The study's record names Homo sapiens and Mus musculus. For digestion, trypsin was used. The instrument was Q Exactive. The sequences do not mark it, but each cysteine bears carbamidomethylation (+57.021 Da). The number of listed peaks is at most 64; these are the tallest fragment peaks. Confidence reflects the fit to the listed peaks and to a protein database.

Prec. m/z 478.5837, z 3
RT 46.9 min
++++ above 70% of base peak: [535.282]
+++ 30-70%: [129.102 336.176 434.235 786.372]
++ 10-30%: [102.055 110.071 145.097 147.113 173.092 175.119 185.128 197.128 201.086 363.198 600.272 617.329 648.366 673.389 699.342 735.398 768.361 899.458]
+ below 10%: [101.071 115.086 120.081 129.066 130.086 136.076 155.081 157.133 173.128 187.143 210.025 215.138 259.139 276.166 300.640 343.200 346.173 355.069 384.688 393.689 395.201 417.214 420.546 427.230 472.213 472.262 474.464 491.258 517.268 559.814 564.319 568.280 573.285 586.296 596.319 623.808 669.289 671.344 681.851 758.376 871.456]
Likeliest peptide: AEDRQVSITASTR (99%)
Elemental formula: C57H100N20O23; Error: +1.6 ppm; Explained intensity: 64%; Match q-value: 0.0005; Precursor neutral mass: 1432.729 Da
Assigned peaks: 101.071 is Q immonium, 102.055 is E immonium, 173.092 is a2, 175.119 is y1, 187.143 is IT-CO internal, 197.128 is IT-H2O internal, 201.086 is b2, 215.138 is IT internal, 259.139 is y2-NH3, 276.166 is y2, 300.640 is b5²⁺, 346.173 is y3-NH3, 363.198 is y3, 384.688 is b7-H2O²⁺, 393.689 is b7²⁺, 434.235 is y4, 472.213 is b4, 517.268 is y5-H2O, 535.282 is y5, 559.814 is y10²⁺, 600.272 is b5, 617.329 is y11²⁺, 648.366 is y6, 671.344 is a6, 681.851 is y12²⁺, 699.342 is b6, 735.398 is y7, 758.376 is a7, 768.361 is b7-H2O, 786.372 is b7, 871.456 is a8, 899.458 is b8